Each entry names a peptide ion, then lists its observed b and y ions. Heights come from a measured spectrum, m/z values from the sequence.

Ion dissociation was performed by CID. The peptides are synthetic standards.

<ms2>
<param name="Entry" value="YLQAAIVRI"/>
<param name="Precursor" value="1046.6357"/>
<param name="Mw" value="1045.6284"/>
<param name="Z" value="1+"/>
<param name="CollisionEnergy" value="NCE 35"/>
<MZ>387.271 405.213 476.250 500.355 547.287 571.393 642.430 660.372 759.440 770.488 883.572 915.541</MZ>
<height>70 210 150 60 500 80 180 430 150 110 60 1000</height>
<ann>"y3" "b3" "b4" "y4" "b5" "y5" "y6" "b6" "b7" "y7" "y8" "b8"</ann>
</ms2>

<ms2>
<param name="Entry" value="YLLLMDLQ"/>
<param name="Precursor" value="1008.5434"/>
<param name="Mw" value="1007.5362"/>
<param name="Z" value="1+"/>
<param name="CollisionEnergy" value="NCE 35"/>
<MZ>390.239 503.323 506.228 619.312 634.363 732.396 749.390 845.480 862.474</MZ>
<height>100 130 120 130 170 150 600 10 1000</height>
<ann>"b3" "b4" "y4" "y5" "b5" "y6" "b6" "y7" "b7"</ann>
</ms2>

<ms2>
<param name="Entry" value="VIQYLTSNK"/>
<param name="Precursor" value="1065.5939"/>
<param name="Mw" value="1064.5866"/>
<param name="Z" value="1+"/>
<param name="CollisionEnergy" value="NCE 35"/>
<MZ>341.218 348.188 449.235 504.282 562.320 617.366 718.413 725.383 805.445 853.441 919.488 966.525</MZ>
<height>310 180 1000 770 860 630 480 970 110 630 160 170</height>
<ann>"b3" "y3" "y4" "b4" "y5" "b5" "b6" "y6" "b7" "y7" "b8" "y8"</ann>
</ms2>

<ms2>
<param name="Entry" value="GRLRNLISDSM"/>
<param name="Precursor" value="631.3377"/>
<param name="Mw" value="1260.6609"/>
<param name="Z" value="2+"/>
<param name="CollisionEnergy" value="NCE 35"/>
<MZ>237.090 299.183 412.267 455.783 483.315 513.296 556.812 602.827 1048.546</MZ>
<height>10 10 20 20 20 1000 40 20 10</height>
<ann>"y2" "b5^2" "b7^2" "b8^2" "b4" "b9^2" "b10^2" "y10^2" "y9"</ann>
</ms2>

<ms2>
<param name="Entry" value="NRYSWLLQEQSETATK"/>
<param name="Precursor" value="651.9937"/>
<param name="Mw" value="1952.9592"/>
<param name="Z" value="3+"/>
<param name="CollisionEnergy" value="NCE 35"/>
<MZ>248.160 261.127 271.151 318.664 319.198 354.167 382.693 410.709 420.245 434.215 447.214 467.251 511.243 521.247 531.280 549.288 567.786 595.801 624.328 636.320 659.831 703.347 707.326 717.367 760.883 764.378 767.868 818.392 820.410 842.415 853.910 893.421 904.434 920.465 933.494 1021.480 1061.553 1134.564 1190.595</MZ>
<height>76 25 38 25 101 25 38 203 291 51 89 279 342 101 291 215 266 1000 279 443 101 279 240 89 38 418 380 190 481 76 228 468 848 25 354 405 177 51 38</height>
<ann>"y2" "b4^2" "b2" "y6^2" "y3" "b5^2" "y7^2" "b6^2" "y4" "b3" "y8^2" "b7^2" "y9^2" "b4" "b8^2" "y5" "y10^2" "b9^2" "y11^2" "y6" "b10^2" "b11^2" "b5" "y12^2" "y13^2" "y7" "b12^2" "b13^2" "b6" "y14^2" "b14^2" "y8" "b15^2" "y15^2" "b7" "y9" "b8" "y10" "b9"</ann>
</ms2>

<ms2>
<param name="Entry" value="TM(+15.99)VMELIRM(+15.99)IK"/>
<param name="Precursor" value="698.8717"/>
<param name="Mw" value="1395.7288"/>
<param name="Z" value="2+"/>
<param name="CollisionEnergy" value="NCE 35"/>
<MZ>249.090 260.197 348.159 407.232 479.199 495.759 525.296 563.333 569.277 574.830 608.242 625.819 648.348 676.417 721.326 789.502 834.410 918.544 990.511 1049.585 1137.547 1148.653 1250.630</MZ>
<height>158 105 263 158 105 211 158 790 737 421 105 211 211 1000 105 211 263 263 211 263 211 158 263</height>
<ann>"b2" "y2" "b3" "y3" "b4" "b8^2" "y8^2" "y4" "b9^2" "y9^2" "b5" "b10^2" "y10^2" "y5" "b6" "y6" "b7" "y7" "b8" "y8" "b9" "y9" "b10"</ann>
</ms2>

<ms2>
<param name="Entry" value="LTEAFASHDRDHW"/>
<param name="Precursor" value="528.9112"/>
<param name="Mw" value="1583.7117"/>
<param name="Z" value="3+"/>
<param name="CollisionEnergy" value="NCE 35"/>
<MZ>205.097 215.139 342.156 415.219 476.705 512.223 585.757 613.284 621.276 622.289 685.797 690.818 728.311 736.321</MZ>
<height>10 100 20 20 30 70 130 30 190 190 1000 80 10 300</height>
<ann>"y1" "b2" "y2" "b4" "y7^2" "y8^2" "y9^2" "y4" "y10^2" "b11^2" "y11^2" "b12^2" "y5" "y12^2"</ann>
</ms2>

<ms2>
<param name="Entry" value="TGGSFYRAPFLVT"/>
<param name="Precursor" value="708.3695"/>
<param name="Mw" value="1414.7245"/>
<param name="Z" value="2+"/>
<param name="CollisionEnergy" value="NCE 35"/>
<MZ>542.764 576.339 599.306 600.824 613.262 647.376 648.840 769.363 803.477 840.400 966.541 1084.521 1197.605</MZ>
<height>10 40 260 10 20 20 1000 30 10 50 20 20 70</height>
<ann>"b10^2" "y5" "b11^2" "y10^2" "b6" "y6" "b12^2" "b7" "y7" "b8" "y8" "b10" "b11"</ann>
</ms2>

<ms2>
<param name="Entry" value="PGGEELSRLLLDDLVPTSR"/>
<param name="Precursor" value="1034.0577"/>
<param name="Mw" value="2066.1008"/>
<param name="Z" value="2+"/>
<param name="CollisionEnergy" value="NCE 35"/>
<MZ>341.146 460.251 470.188 559.320 583.272 672.404 698.359 742.925 754.901 787.431 799.467 826.405 852.962 863.989 902.458 903.486 928.510 939.489 957.021 985.531 1015.542 1052.573 1128.626 1165.658 1241.710 1280.684 1395.711 1397.811 1508.796 1607.864 1892.996</MZ>
<height>10 170 20 30 20 790 40 30 10 910 150 60 10 210 90 30 20 40 120 40 110 40 80 70 120 1000 790 30 50 240 20</height>
<ann>"b4" "y4" "b5" "y5" "b6" "y6" "b13^2" "y13^2" "b14^2" "y7" "y14^2" "b8" "b16^2" "y15^2" "y8" "b17^2" "y16^2" "b9" "y17^2" "y18^2" "y9" "b10" "y10" "b11" "y11" "b12" "b13" "y12" "b14" "b15" "b18"</ann>
</ms2>

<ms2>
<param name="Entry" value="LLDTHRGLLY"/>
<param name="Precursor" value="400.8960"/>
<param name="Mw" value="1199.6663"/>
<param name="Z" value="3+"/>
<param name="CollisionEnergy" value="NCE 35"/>
<MZ>182.081 227.175 295.165 342.202 430.243 453.761 487.756 510.303 544.298 793.432</MZ>
<height>180 60 30 30 120 230 690 1000 320 10</height>
<ann>"y1" "b2" "y2" "b3" "y7^2" "b8^2" "y8^2" "b9^2" "y9^2" "b7"</ann>
</ms2>

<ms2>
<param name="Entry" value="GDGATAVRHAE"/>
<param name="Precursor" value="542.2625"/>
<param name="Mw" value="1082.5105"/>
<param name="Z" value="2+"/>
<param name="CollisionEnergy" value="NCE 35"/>
<MZ>219.098 230.077 301.114 341.685 356.156 392.209 402.162 427.728 433.217 456.238 468.736 473.199 512.258 513.752 572.267 611.326 682.363 728.369 783.411 854.448 865.427</MZ>
<height>40 30 30 40 60 120 20 40 140 1000 510 20 190 80 70 180 180 80 190 10 90</height>
<ann>"y2" "b3" "b4" "y6^2" "y3" "y7^2" "b5" "y8^2" "b9^2" "y9^2" "b10^2" "b6" "y4" "y10^2" "b7" "y5" "y6" "b8" "y7" "y8" "b9"</ann>
</ms2>

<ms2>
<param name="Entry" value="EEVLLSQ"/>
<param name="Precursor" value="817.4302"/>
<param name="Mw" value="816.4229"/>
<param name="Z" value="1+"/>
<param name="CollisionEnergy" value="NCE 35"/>
<MZ>234.108 259.092 347.193 358.161 460.277 471.245 559.345 584.329 671.361</MZ>
<height>20 30 130 140 160 270 120 1000 620</height>
<ann>"y2" "b2" "y3" "b3" "y4" "b4" "y5" "b5" "b6"</ann>
</ms2>

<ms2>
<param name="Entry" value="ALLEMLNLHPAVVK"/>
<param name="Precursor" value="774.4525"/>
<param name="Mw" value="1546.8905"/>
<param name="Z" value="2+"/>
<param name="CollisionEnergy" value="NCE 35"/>
<MZ>246.181 298.213 345.250 416.287 427.255 439.266 495.808 513.340 558.296 561.329 602.331 625.850 650.398 651.866 671.380 682.392 701.400 738.934 763.482 785.423 877.525 898.507 990.609 1035.566 1121.650 1132.618 1203.655 1250.693 1302.724 1363.777 1401.792</MZ>
<height>60 40 50 60 90 20 10 1000 160 70 30 190 630 110 150 330 30 40 220 70 560 270 430 970 340 30 70 160 290 50 250</height>
<ann>"y2" "b3" "y3" "y4" "b4" "y8^2" "y9^2" "y5" "b5" "y10^2" "b11^2" "y11^2" "y6" "b12^2" "b6" "y12^2" "b13^2" "y13^2" "y7" "b7" "y8" "b8" "y9" "b9" "y10" "b10" "b11" "y11" "b12" "y12" "b13"</ann>
</ms2>